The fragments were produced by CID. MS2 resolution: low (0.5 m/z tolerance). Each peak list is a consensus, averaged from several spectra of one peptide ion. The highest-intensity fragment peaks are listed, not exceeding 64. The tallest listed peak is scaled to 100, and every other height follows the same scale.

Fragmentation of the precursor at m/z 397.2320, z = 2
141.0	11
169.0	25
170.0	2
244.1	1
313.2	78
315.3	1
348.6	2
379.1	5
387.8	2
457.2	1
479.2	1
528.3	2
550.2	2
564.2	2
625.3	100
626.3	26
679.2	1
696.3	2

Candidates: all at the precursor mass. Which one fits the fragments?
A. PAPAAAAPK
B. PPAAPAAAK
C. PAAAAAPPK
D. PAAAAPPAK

The answer is PAPAAAAPK, option A.

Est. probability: 99%
Fragment ions: a2 141.0 | b2 169.0 | y2 244.1 | y7^2+ 313.2 | b6 479.2 | b7 550.2 | y7 625.3 | y7 13C 626.3